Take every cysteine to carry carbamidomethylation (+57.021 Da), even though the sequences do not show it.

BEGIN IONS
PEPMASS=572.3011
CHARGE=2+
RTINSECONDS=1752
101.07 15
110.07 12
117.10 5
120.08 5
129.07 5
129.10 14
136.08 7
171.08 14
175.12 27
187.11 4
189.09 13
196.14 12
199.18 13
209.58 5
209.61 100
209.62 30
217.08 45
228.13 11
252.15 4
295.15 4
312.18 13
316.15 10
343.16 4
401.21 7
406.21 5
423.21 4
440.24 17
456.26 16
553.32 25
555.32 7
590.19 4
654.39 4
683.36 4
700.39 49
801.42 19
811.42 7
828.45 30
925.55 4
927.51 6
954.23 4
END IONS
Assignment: TDVQFLQHR (confidence 0.99)
Mods: none; Share of listed intensity explained: 53%; Bond coverage: 7 of 8; Residues the ladder does not order: T1-D2
Labelled peaks: 175.12 [y1]; 312.18 [y2]; 440.24 [y3]; 553.32 [y4]; 700.39 [y5]; 828.45 [y6]; 927.51 [y7]; 217.08 [b2]; 316.15 [b3]; 295.15 [y2-NH3]; 423.21 [y3-NH3]; 683.36 [y5-NH3]; 811.42 [y6-NH3]; 406.21 [y6-NH3++]; 189.09 [a2]; 228.13 [int. VQ]; 343.16 [int. DVQ]; 101.07 [immonium Q]; 110.07 [immonium H]; 120.08 [immonium F]

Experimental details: Source organism: Macrostomum lignano. Sample conditions: strain: DV1; material: tail tissue; extract: deglycosylated. Protease: trypsin. Note that the data were acquired on Q Exactive with HCD fragmentation.